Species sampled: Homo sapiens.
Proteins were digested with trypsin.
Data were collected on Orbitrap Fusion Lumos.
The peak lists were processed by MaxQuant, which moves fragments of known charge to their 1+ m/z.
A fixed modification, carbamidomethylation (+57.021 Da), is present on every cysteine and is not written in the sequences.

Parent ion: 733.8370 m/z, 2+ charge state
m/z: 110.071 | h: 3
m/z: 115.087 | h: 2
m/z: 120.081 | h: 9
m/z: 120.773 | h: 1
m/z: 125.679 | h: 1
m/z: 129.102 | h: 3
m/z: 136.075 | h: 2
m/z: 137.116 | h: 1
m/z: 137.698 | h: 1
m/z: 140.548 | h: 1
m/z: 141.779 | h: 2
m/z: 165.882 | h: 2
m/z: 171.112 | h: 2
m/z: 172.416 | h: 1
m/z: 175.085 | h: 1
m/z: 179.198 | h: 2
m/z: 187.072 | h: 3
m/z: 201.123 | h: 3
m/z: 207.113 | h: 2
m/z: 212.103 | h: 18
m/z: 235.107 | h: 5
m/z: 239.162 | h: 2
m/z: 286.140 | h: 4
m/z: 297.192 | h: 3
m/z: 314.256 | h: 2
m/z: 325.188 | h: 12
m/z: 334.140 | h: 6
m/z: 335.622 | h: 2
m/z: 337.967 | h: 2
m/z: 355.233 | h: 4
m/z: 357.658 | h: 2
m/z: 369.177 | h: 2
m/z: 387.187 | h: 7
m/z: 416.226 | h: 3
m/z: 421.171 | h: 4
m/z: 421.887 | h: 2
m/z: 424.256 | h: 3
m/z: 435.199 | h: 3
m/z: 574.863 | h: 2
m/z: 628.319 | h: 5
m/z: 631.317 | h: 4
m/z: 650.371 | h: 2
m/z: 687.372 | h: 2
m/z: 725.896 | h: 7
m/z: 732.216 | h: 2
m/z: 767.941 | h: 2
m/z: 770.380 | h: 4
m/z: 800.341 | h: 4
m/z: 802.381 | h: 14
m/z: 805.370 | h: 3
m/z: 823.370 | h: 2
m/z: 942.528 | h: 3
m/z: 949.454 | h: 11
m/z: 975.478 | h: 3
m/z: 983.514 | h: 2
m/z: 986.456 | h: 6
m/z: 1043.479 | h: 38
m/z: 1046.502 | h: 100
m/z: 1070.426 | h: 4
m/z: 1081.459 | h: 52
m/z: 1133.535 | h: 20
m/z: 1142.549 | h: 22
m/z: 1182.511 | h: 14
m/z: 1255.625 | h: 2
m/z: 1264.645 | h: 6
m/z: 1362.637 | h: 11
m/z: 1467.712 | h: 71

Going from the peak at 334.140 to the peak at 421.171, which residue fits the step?
A difference of 87.031 is observed; it matches serine (S), residue mass 87.032.

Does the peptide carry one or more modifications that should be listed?
Negative.

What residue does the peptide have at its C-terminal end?
That is arginine (R).

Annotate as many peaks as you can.
416.23 is y4, 631.32 is y6, 802.38 is y8, 949.45 is y9, 1046.50 is y10, 1133.54 is y11, 187.07 is b2, 334.14 is b3, 421.17 is b4, 120.08 is Imm-F

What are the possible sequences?
1. ADFSPFGNSQGPSR | 0.99

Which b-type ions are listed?
b2, b3 and b4.